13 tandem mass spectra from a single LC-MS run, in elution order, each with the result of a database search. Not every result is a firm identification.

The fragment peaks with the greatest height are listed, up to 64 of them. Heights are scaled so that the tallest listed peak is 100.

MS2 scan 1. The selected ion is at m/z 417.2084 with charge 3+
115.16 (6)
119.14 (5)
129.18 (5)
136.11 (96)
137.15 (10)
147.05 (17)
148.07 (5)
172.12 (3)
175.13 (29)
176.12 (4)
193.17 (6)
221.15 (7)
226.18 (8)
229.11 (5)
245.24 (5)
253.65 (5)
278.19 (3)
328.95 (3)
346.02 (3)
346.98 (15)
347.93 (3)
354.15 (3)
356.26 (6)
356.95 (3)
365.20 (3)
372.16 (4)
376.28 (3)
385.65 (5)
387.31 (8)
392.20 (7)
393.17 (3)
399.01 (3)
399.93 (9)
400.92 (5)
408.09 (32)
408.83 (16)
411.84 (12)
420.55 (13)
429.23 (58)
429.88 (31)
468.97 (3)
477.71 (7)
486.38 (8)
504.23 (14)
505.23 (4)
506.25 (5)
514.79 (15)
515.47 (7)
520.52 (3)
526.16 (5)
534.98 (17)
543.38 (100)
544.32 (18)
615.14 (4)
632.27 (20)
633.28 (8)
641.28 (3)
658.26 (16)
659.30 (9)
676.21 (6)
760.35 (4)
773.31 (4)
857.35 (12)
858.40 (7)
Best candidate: YGGNPQQSNRK via the M+1 peak
Estimated confidence: 99%
Modified residues: none
Cleavages seen: 8 of 10
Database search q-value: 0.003
Precursor neutral mass: 1248.603 Da (M+1 peak)
Fragment ions:
  136.11 imm(Y)
  147.05 y1
  221.15 b2
  278.19 b3
  392.20 b4
  429.23 y7++
  486.38 y8++
  504.23 y4
  505.23 y4 13C
  514.79 y9++
  543.38 y10++
  632.27 y5
  633.28 y5 13C
  760.35 y6
  857.35 y7
  858.40 y7 13C

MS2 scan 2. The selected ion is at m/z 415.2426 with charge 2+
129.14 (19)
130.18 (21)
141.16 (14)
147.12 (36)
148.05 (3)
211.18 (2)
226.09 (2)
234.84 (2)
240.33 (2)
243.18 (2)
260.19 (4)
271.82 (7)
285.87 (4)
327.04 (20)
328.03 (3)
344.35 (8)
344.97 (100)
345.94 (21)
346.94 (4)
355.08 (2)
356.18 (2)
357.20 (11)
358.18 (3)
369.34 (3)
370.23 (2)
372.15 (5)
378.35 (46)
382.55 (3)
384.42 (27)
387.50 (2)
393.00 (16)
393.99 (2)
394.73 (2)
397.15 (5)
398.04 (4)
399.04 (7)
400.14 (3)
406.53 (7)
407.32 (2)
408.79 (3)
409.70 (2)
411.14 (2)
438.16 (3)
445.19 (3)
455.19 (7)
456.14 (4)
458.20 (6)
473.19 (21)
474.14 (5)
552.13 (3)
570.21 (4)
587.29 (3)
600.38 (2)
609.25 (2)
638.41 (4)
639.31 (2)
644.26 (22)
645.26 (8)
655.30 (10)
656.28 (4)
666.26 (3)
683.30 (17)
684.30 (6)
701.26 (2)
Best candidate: K(+57.02)GETPLK
Estimated confidence: 45%
Runners-up: (+57.02)-KGETPLK, 30%
Same sequence; the site is what is uncertain.
Precursor neutral mass: 828.471 Da
Fragment ions (best match):
  129.14 y1-H2O
  147.12 y1
  226.09 b2-NH3
  260.19 y2
  355.08 b3-NH3
  357.20 y3
  358.18 y3 13C
  372.15 b3
  455.19 b4-H2O
  458.20 y4
  473.19 b4
  474.14 b4 13C
  552.13 b5-H2O
  570.21 b5
  587.29 y5
  644.26 y6
  645.26 y6 13C
  655.30 a6
  666.26 b6-NH3
  683.30 b6
  684.30 b6 13C

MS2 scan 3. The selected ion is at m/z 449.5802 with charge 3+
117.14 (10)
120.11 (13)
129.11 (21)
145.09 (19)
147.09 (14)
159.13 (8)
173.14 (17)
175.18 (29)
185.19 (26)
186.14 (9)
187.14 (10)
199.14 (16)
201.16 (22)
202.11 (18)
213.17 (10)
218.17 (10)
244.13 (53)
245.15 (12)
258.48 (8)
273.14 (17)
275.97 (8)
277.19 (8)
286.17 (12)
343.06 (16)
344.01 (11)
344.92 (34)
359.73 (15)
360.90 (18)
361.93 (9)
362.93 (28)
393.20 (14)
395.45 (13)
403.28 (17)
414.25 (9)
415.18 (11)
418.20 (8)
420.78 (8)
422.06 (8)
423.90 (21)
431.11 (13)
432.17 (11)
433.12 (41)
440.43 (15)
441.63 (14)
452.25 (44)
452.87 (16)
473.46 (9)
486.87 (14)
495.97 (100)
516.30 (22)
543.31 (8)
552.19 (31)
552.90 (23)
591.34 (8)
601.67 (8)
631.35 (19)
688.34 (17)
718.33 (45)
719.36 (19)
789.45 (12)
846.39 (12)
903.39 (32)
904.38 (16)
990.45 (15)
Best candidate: SGVISGGASDLK(+57.02)AK
Estimated confidence: 90%
Modified residues: carbamidomethylation on K12
Cleavages seen: 12 of 13
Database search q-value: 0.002
Precursor neutral mass: 1345.719 Da
Fragment ions:
  129.11 y1-H2O
  145.09 b2
  147.09 y1
  218.17 y2
  244.13 b3
  359.73 y6++
  395.45 y7++
  403.28 y3
  423.90 y8++
  452.25 y9++
  495.97 y10++
  516.30 y4
  543.31 y11-H2O++
  552.19 y11++
  601.67 y12++
  631.35 y5
  718.33 y6
  719.36 y6 13C
  789.45 y7
  846.39 y8
  903.39 y9
  904.38 y9 13C
  990.45 y10

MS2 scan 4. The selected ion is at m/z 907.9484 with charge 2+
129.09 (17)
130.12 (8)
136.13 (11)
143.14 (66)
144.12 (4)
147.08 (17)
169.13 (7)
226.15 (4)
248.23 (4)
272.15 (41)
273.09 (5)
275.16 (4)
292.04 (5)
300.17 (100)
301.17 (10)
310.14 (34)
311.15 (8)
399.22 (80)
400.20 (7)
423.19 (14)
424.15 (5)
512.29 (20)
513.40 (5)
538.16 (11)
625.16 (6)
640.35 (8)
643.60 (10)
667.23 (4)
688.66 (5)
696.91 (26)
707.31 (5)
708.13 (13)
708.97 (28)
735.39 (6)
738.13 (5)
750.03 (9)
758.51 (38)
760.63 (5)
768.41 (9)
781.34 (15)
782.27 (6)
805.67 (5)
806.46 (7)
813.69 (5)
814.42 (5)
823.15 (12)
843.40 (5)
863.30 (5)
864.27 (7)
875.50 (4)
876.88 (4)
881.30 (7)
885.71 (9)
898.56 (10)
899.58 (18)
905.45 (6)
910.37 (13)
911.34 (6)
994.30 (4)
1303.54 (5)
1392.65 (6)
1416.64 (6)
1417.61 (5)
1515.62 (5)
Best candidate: (+57.02)-IEVLQQHENEDIYK
Estimated confidence: 85%
Modified residues: carbamidomethylation on the N-terminus
Cleavages seen: 13 of 13
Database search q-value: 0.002
Precursor neutral mass: 1813.882 Da
Fragment ions:
  129.09 y1-H2O
  136.13 imm(Y)
  143.14 a1
  147.08 y1
  272.15 a2
  292.04 y2-H2O
  300.17 b2
  310.14 y2
  399.22 b3
  400.20 b3 13C
  423.19 y3
  424.15 y3 13C
  512.29 b4
  513.40 b4 13C
  538.16 y4
  640.35 b5
  667.23 y5
  696.91 b11++
  708.97 y11++
  758.51 y12++
  768.41 b6
  781.34 y6
  782.27 y6 13C
  823.15 y13++
  905.45 b7
  910.37 y7
  911.34 y7 13C
  1303.54 y10
  1392.65 b11
  1416.64 y11
  1417.61 y11 13C
  1515.62 y12

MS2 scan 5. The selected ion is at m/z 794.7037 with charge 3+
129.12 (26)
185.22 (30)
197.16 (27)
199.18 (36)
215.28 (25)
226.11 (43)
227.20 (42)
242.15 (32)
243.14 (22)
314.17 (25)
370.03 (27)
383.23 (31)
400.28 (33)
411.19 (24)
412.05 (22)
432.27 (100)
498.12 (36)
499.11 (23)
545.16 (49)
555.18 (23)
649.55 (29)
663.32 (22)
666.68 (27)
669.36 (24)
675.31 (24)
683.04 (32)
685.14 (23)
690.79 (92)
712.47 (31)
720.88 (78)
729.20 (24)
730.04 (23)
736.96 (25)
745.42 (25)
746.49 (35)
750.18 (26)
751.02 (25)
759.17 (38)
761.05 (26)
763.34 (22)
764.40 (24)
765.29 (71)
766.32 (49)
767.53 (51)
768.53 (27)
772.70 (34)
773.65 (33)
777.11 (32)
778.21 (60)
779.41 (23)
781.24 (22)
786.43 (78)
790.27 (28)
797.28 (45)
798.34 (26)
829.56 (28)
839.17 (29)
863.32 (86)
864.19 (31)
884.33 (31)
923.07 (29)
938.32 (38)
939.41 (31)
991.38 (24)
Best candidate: not identified
Precursor neutral mass: 2381.089 Da

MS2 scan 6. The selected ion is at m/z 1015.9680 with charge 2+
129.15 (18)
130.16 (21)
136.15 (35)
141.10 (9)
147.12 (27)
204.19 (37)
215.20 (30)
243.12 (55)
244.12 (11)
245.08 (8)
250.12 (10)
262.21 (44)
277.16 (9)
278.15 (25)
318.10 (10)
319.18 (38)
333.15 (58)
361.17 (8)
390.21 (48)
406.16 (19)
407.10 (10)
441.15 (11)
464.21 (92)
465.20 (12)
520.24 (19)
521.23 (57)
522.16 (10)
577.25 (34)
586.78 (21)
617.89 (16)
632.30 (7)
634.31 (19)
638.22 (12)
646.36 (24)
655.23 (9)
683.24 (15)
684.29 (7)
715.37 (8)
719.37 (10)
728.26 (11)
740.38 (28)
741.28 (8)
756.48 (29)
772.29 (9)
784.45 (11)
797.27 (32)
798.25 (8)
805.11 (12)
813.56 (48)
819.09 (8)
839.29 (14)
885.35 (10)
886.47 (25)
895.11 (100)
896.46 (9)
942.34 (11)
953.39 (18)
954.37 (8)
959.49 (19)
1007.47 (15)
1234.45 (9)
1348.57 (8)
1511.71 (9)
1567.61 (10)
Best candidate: no reliable match
Precursor neutral mass: 2029.921 Da

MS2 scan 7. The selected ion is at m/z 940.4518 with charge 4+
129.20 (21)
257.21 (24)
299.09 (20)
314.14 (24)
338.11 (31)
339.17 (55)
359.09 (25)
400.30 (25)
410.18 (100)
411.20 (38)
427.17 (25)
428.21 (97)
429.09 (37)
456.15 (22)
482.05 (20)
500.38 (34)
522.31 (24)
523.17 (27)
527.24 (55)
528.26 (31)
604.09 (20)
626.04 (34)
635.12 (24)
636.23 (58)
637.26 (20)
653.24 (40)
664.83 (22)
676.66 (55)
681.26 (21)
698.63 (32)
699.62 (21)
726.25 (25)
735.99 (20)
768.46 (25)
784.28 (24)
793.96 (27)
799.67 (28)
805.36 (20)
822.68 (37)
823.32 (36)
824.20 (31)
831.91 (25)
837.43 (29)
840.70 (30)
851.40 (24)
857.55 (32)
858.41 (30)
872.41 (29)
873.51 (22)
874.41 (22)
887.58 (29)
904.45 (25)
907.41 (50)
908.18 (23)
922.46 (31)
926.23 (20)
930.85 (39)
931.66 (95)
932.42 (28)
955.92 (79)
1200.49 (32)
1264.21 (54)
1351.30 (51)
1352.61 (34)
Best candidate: QQVALLMQM(+15.99)TAEESANSPVDTTPKHPSQSTVC(+57.02)QK via the M+1 peak
Estimated confidence: 60%
Runners-up: QQVALLM(+15.99)QMTAEESANSPVDTTPKHPSQSTVC(+57.02)QK via the M+1 peak, 25%
Same sequence; the site is what is uncertain.
Precursor neutral mass: 3757.778 Da (M+1 peak)
Fragment ions (best match):
  129.20 y1-H2O or b2++
  257.21 b2
  427.17 b4
  522.31 b5-H2O
  523.17 b5-NH3
  635.12 y5
  653.24 b6
  784.28 b7
  857.55 y15++
  955.92 y17++
  1264.21 y23++

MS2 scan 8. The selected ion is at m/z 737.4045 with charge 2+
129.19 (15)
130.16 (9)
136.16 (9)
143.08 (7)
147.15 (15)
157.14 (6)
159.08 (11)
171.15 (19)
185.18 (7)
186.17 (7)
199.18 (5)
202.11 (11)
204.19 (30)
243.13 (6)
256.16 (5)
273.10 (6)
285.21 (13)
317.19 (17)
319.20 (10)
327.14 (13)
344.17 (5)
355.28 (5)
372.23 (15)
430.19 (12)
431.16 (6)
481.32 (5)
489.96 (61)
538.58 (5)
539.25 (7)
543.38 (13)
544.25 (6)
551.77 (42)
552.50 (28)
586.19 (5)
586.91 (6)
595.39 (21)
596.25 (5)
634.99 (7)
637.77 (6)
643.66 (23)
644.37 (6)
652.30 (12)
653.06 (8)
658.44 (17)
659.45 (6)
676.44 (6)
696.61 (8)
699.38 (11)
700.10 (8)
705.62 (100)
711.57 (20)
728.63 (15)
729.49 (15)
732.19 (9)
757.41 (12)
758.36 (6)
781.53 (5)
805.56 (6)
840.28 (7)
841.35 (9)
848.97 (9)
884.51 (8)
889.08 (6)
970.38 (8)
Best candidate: VANSPTM(+15.99)VN(+0.98)LLLGK
Estimated confidence: 98%
Modified residues: oxidation on M7 and deamidation on N9
Cleavages seen: 10 of 13
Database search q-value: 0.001
Precursor neutral mass: 1472.794 Da
Fragment ions:
  129.19 y1-H2O
  143.08 a2
  147.15 y1
  171.15 b2
  186.17 y2-H2O
  204.19 y2
  285.21 b3
  317.19 y3
  344.17 a4
  355.28 b4-NH3
  372.23 b4
  430.19 y4
  543.38 y5
  544.25 y5 13C
  551.77 y10++
  595.39 y11++
  652.30 y12++
  658.44 y6
  659.45 y6 13C
  699.38 b7-H2O
  728.63 parent-H2O++
  757.41 y7
  758.36 y7 13C

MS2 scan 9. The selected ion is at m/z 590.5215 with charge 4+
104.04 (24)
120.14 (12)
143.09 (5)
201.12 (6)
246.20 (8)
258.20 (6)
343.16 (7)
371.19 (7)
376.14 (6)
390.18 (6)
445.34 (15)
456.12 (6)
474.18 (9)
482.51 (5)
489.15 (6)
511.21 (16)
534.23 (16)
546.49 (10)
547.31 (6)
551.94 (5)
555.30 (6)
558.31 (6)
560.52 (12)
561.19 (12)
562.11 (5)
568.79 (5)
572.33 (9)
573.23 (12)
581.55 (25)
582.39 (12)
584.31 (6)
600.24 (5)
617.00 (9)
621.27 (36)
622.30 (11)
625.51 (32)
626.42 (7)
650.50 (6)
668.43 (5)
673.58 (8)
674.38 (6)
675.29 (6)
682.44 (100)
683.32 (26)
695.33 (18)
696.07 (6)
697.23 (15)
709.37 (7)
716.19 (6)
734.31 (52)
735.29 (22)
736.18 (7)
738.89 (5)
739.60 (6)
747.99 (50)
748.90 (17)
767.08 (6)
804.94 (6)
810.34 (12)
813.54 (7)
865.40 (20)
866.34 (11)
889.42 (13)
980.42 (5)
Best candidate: M(+15.99)NGHHQQN(+0.98)GVENMMLFEVVK
Estimated confidence: 50%
Runners-up: M(+15.99)N(+0.98)GHHQQNGVENMMLFEVVK, 35%; M(+15.99)NGHHQQ(+0.98)NGVENMMLFEVVK, 5%; M(+15.99)NGHHQ(+0.98)QNGVENMMLFEVVK, 5%
Same sequence; the site is what is uncertain.
Precursor neutral mass: 2358.057 Da
Fragment ions (best match):
  104.04 imm(M)
  120.14 imm(F)
  246.20 y2
  456.12 b4
  474.18 y4
  511.21 b9++
  561.19 b10++
  621.27 y5
  622.30 y5 13C
  625.51 b11++
  682.44 b12++
  734.31 y6
  735.29 y6 13C
  747.99 b13++
  813.54 b14++
  865.40 y7
  866.34 y7 13C

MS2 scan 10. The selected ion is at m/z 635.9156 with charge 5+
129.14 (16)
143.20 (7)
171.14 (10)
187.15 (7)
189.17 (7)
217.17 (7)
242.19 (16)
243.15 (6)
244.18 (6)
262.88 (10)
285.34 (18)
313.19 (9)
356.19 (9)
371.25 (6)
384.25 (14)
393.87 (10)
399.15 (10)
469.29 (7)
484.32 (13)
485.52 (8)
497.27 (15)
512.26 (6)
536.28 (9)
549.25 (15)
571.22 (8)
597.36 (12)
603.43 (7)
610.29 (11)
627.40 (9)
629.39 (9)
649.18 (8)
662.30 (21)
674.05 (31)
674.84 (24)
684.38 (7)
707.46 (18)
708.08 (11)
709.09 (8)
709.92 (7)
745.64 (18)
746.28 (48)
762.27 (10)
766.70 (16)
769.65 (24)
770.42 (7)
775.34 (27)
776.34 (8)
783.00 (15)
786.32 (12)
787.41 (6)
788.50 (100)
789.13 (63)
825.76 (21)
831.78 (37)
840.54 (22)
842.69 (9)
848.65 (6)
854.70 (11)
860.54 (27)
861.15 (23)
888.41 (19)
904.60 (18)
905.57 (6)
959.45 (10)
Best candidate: IKELISEGADVNVKDFAGW(+31.99)TALHEAC(+57.02)NR
Estimated confidence: 80%
Precursor neutral mass: 3174.542 Da
Fragment ions:
  242.19 b2
  371.25 b3
  393.87 y6++
  484.32 b4
  536.28 y9++
  597.36 b5
  603.43 y15+++
  649.18 y5
  674.05 y11++
  684.38 b6
  707.46 y18+++
  769.65 y20+++
  786.32 y6
  787.41 y6 13C
  788.50 y21+++
  840.54 y14++
  860.54 y23+++
  904.60 y15++

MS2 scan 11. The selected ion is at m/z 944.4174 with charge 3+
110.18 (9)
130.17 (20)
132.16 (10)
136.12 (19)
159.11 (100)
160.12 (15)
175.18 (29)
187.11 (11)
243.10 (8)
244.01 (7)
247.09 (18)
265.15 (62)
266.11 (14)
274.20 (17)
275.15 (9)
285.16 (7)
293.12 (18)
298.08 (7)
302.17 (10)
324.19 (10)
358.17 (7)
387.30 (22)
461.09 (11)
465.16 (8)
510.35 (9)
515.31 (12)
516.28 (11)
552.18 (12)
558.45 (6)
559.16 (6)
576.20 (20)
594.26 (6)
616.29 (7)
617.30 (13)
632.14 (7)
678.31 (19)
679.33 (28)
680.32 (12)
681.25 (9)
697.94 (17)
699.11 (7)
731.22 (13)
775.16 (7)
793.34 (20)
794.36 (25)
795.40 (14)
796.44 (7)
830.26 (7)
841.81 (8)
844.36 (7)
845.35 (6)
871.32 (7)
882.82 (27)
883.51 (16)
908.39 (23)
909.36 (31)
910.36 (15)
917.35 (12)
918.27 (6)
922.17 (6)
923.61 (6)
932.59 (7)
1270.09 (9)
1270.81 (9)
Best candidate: EYWDYESHVVEWGNQDDYQLVR via the M+1 peak
Estimated confidence: 75%
Precursor neutral mass: 2830.230 Da (M+1 peak)
Fragment ions:
  110.18 imm(H)
  136.12 imm(Y)
  159.11 imm(W)
  175.18 y1
  265.15 a2
  274.20 y2
  293.12 b2
  387.30 y3
  461.09 b3-H2O
  515.31 y4
  576.20 b4-H2O or y9++
  594.26 b4
  678.31 y5
  793.34 y6
  908.39 y7

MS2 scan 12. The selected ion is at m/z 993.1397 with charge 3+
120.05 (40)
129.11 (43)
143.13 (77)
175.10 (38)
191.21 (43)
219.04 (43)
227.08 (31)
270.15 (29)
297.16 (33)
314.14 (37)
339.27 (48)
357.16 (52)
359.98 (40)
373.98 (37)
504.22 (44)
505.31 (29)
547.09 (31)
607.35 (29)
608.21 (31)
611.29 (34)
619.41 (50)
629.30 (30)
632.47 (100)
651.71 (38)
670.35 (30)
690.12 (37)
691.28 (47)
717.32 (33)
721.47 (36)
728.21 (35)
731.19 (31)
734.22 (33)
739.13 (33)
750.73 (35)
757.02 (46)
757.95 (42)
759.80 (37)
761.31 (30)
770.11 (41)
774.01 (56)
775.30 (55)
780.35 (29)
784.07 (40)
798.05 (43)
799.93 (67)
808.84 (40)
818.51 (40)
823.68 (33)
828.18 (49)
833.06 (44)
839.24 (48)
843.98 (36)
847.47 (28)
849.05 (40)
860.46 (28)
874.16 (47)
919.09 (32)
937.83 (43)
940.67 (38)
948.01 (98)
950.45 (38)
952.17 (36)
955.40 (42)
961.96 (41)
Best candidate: ERTELKPDFFDPASIM(+15.99)DESVLGVSMF via the M+1 peak
Estimated confidence: 75%
Precursor neutral mass: 2976.397 Da (M+1 peak)
Fragment ions:
  120.05 imm(F)
  297.16 y2
  629.30 b5
  670.35 b17+++
  774.01 b13++
  839.24 y8
  874.16 b15++

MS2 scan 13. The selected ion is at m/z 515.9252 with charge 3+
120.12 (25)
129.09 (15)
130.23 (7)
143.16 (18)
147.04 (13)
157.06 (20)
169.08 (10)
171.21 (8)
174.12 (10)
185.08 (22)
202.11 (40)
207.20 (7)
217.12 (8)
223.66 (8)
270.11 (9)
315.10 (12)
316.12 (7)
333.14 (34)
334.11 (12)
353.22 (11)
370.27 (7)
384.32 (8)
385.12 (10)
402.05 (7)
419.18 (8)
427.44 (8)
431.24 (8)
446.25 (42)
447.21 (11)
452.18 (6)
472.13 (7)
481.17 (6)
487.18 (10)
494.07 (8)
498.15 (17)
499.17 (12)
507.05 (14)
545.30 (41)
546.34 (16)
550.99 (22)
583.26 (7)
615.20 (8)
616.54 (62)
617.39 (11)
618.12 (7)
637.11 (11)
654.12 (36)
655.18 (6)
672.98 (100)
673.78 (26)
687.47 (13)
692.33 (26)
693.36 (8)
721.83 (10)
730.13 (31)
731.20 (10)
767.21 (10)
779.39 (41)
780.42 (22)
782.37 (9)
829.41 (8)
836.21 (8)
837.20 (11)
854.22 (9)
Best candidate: SNLMDAISFVLGEK plus a sodium ion in place of a proton (+21.982 Da), site not determined
Estimated confidence: 90%
Precursor neutral mass: 1544.754 Da
Fragment ions:
  120.12 imm(F)
  129.09 y1-H2O
  147.04 y1
  174.12 a2
  202.11 b2
  315.10 b3
  333.14 y3
  384.32 b7++
  446.25 y4
  447.21 y4 13C
  545.30 y5
  546.34 y5 13C
  550.99 y10++ or b10++
  583.26 b5
  616.54 y11++
  654.12 b6
  655.18 b6 13C
  672.98 y12++
  692.33 y6
  693.36 y6 13C
  730.13 y13++
  767.21 b7
  779.39 y7
  780.42 y7 13C
  854.22 b8

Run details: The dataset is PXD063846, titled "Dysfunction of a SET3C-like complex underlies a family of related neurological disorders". Species of origin: Mus musculus. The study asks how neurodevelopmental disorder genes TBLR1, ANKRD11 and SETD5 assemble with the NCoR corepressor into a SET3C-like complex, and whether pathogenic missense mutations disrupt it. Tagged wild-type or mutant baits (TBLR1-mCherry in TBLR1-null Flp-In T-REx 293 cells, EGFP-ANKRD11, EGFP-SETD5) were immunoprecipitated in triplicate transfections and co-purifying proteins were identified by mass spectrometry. The sample: material: cells; treatment: bait: wild-type EGFP-ANKRD11. The enzyme used for digestion was trypsin. Ions fragmented via HCD. Expect fragment mass errors of up to 0.5 m/z.